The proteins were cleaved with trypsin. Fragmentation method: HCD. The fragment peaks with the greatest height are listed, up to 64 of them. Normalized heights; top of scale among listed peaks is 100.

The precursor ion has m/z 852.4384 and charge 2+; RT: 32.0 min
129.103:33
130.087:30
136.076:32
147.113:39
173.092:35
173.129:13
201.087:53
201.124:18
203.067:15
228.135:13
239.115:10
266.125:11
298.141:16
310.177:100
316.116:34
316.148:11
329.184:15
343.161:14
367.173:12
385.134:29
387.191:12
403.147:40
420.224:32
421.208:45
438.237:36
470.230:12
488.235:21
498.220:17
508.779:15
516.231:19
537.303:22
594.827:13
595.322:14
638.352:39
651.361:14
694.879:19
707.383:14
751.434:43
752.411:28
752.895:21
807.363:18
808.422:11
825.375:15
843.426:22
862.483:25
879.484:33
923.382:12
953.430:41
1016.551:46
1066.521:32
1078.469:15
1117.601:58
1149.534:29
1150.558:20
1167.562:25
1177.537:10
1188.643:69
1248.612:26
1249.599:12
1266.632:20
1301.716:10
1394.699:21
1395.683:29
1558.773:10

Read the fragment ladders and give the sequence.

The neutral mass of the precursor (m/z 852.4384, 2+) is 1702.862 Da.

y series read C-terminus first; origin at water plus a proton (19.018):
y1 147.113: +128.095 = K
y2 310.177: +163.064 = Y
y3 438.237: +128.060 = Q
y4 537.303: +99.066 = V
y5 638.352: +101.049 = T
y6 751.434: +113.082 = L/I
y7 879.484: +128.050 = Q
y8 1016.551: +137.067 = H
y9 1117.601: +101.050 = T
y10 1188.643: +71.042 = A
y11 1301.716: +113.073 = L/I
From: last y ion; to: whole peptide (MH+); difference: 402.15 = residues not identified by this step

b ladder, starting at 1.007 for a proton, read from the N-terminus:
b2 201.087: +200.080 = a gap that fits A + E (order open)
b3 316.116: +115.029 = D
b4 403.147: +87.031 = S
b5 516.231: +113.084 = L/I
b ion 825.375: +309.144 = residues not identified by this step
b ion 953.430: +128.055 = Q
b ion 1066.521: +113.091 = L/I
b ion 1167.562: +101.041 = T
b ion 1266.632: +99.070 = V
b ion 1394.699: +128.067 = Q
Last b ion to MH+ minus water: 291.16 = a gap that fits K + Y (order open)

Result: (200.080 Da)DSLATHQLTVQYK, incomplete where a mass is shown. L = Leu or Ile.

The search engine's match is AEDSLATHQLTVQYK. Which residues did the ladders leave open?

AE accounts for the 200.080 gap (calc. 200.080).
Its calculated mass is 1702.853 Da, and the precursor gives 1702.862.

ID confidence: secure
Identified fragments: 147.113 -> y1, 310.177 -> y2, 438.237 -> y3, 537.303 -> y4, 638.352 -> y5, 751.434 -> y6, 879.484 -> y7, 1016.551 -> y8, 508.779 -> y8++, 1117.601 -> y9, 1188.643 -> y10, 594.827 -> y10++, 1301.716 -> y11, 651.361 -> y11++, 694.879 -> y12++, 201.087 -> b2, 316.116 -> b3, 403.147 -> b4, 516.231 -> b5, 825.375 -> b8, 953.430 -> b9, 1066.521 -> b10, 1167.562 -> b11, 1266.632 -> b12, 1394.699 -> b13, 129.103 -> y1-H2O, 130.087 -> y1-NH3, 420.224 -> y3-H2O, 421.208 -> y3-NH3, 862.483 -> y7-NH3, 385.134 -> b4-H2O, 498.220 -> b5-H2O, 807.363 -> b8-H2O, 1149.534 -> b11-H2O, 1150.558 -> b11-NH3, 1248.612 -> b12-H2O, 1249.599 -> b12-NH3, 173.092 -> a2, 488.235 -> a5, 843.426 -> precursor-H2O++, 173.129 -> internal SL-CO, 201.124 -> internal SL, 203.067 -> internal DS, 228.135 -> internal VQ, 239.115 -> internal TH, 266.125 -> internal HQ, 298.141 -> internal DSL-H2O, 316.148 -> internal DSL, 329.184 -> internal TVQ, 367.173 -> internal THQ, 387.191 -> internal DSLA, 136.076 -> imm. Y